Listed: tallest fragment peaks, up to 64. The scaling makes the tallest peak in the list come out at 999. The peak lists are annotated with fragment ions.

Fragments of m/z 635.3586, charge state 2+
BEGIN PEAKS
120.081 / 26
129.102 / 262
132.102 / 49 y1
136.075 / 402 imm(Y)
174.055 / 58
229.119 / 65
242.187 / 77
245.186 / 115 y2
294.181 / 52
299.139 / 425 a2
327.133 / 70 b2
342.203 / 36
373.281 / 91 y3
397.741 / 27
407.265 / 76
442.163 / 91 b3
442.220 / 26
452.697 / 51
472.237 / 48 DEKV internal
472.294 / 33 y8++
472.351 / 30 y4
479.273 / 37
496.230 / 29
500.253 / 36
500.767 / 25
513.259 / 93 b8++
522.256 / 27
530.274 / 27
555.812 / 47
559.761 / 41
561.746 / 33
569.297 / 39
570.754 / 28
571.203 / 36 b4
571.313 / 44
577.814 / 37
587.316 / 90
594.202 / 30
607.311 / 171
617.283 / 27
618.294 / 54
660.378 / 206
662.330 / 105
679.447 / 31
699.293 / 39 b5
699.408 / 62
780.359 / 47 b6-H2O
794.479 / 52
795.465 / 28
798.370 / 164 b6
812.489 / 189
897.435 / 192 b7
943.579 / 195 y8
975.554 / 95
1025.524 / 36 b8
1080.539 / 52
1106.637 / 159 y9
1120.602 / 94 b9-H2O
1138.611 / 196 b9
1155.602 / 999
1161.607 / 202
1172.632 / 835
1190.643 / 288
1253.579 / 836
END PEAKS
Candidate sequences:
#1 YYDEKVVKLL: 0.99
Modifications: none; Monoisotopic mass: 1268.7016 Da; Precursor mass error: +0.8 ppm; Matched intensity: 32%; Cleavages seen: 9 of 9; Protein: Methionine--tRNA ligase, mitochondrial (MARS2, Q96GW9); Residues: 386-395; Organism: Homo sapiens; Measured neutral mass: 1268.703 Da; Order taken from the database: none

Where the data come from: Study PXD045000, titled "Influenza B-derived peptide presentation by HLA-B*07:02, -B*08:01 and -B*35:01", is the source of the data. Species: Homo sapiens. Sample details: strain: C1R.B*07:02; material: B-lymphoblastoid cells; genotype: transfected with HLA-B*07:02; treatment: uninfected; extract: HLA class I peptides immunopurified with W6/32 antibody; fraction: pool 2. Undigested sample; no protease applied. The instrument used was Q Exactive.